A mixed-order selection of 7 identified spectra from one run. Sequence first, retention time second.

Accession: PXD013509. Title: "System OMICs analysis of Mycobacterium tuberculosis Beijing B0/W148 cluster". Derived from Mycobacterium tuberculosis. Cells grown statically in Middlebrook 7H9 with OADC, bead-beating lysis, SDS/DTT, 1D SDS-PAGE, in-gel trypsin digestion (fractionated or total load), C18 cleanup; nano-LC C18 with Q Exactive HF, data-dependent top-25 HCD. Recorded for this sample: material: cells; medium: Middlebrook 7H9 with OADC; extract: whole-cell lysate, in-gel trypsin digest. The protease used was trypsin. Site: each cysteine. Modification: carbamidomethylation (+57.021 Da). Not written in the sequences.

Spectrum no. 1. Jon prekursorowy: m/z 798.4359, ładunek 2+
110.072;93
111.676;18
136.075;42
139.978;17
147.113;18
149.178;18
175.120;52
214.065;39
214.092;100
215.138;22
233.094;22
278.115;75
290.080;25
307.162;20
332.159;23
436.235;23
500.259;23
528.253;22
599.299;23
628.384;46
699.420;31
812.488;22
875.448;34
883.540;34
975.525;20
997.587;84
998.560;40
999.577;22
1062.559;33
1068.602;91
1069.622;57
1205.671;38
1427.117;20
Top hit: YNIHANALAPIAATR [high, 99%]
Fragment ions:
175.120: y(1)+
628.384: y(6)+
699.420: y(7)+
812.488: y(8)+
883.540: y(9)+
997.587: y(10)+
1068.602: y(11)+
1205.671: y(12)+
278.115: b(2)+
528.253: b(4)+
599.299: b(5)+
436.235: int(NIHA)
110.072: imm(H)
136.075: imm(Y)
RT (min): 36.9

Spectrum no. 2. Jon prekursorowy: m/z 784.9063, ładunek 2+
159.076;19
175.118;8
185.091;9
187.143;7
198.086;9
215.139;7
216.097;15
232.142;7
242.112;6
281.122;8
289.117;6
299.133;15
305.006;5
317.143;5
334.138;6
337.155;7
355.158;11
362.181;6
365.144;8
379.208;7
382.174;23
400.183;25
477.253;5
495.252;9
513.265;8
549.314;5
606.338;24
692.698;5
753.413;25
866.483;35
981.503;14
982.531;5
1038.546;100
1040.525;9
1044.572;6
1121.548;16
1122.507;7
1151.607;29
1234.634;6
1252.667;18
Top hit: TGGTTIGDLFGGLFGR [high, 99%]
Fragment ions:
175.118: y(1)+
232.142: y(2)+
379.208: y(3)+
549.314: y(5)+
606.338: y(6)+
753.413: y(7)+
866.483: y(8)+
981.503: y(9)+
1038.546: y(10)+
1151.607: y(11)+
1252.667: y(12)+
159.076: b(2)+
216.097: b(3)+
317.143: b(4)+
362.181: y(3)-NH3+
1234.634: y(12)-H2O+
198.086: b(3)-H2O+
299.133: b(4)-H2O+
400.183: b(5)-H2O+
513.265: b(6)-H2O+
187.143: int(TI-CO)
215.139: int(TI)
RT (min): 76.0

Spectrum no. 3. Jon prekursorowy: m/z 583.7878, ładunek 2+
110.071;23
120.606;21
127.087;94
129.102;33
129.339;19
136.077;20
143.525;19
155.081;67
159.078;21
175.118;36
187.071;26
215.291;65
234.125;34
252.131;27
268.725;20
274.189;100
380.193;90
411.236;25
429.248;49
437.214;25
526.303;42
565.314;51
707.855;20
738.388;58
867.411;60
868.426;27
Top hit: DAIESVYDVR [high, 99%]
Fragment ions:
175.118: y(1)+
274.189: y(2)+
738.388: y(6)+
867.411: y(7)+
187.071: b(2)+
159.078: a(2)+
136.077: imm(Y)
RT (min): 39.1

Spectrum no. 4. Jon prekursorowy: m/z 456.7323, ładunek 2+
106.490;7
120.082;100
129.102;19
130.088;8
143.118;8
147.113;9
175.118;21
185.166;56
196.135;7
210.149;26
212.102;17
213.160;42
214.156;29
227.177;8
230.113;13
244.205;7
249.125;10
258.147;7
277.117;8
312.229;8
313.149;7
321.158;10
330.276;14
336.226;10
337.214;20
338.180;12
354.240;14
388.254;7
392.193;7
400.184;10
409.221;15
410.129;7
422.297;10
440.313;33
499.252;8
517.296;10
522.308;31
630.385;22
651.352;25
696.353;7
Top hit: GGFELAYR [high, 99%]
Fragment ions:
175.118: y(1)+
338.180: y(2)+
409.221: y(3)+
522.308: y(4)+
651.352: y(5)+
321.158: y(2)-NH3+
392.193: y(3)-NH3+
120.082: imm(F)
RT (min): 38.3

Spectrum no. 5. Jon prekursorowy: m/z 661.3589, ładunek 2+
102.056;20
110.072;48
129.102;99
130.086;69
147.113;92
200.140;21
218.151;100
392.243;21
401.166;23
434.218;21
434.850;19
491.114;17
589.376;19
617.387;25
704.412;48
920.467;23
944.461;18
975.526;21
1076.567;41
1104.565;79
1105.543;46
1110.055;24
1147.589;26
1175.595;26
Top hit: RFLTVSPSSEAK [high, 99%]
Fragment ions:
147.113: y(1)+
218.151: y(2)+
434.218: y(4)+
617.387: b(5)+
704.412: b(6)+
975.526: b(9)+
1104.565: b(10)+
1175.595: b(11)+
129.102: y(1)-H2O+
130.086: y(1)-NH3+
200.140: y(2)-H2O+
1147.589: y(11)-H2O+
1076.567: a(10)+
401.166: int(PSSE)
102.056: imm(E)
RT (min): 23.1

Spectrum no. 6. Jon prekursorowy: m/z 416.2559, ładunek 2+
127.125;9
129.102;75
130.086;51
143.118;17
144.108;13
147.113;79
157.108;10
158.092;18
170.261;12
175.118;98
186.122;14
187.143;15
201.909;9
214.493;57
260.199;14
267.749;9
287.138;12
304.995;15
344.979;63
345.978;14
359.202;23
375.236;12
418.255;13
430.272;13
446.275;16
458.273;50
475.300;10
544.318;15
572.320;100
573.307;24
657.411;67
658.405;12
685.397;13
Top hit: RTTVNLK [fairly high, 90%]
Fragment ions:
147.113: y(1)+
260.199: y(2)+
359.202: b(3)+
458.273: b(4)+
572.320: b(5)+
685.397: b(6)+
129.102: y(1)-H2O+
130.086: y(1)-NH3+
657.411: a(6)+
RT (min): 12.2

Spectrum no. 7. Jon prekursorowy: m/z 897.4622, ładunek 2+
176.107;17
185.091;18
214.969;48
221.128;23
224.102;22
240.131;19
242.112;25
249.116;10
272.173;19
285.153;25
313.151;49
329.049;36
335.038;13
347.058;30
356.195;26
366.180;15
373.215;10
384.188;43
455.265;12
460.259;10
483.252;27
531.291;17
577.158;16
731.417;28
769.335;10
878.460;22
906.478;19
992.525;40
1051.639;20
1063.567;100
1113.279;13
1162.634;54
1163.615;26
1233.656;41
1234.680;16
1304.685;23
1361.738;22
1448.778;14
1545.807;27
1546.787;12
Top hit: FTPSGAAVANFTVASTPR [high, 99%]
Fragment ions:
272.173: y(2)+
373.215: y(3)+
460.259: y(4)+
531.291: y(5)+
731.417: y(7)+
878.460: y(8)+
992.525: y(9)+
1063.567: y(10)+
1162.634: y(11)+
1233.656: y(12)+
1304.685: y(13)+
1361.738: y(14)+
1448.778: y(15)+
1545.807: y(16)+
356.195: y(3)-NH3+
221.128: a(2)+
313.151: int(PSGA)
384.188: int(PSGAA)
RT (min): 55.6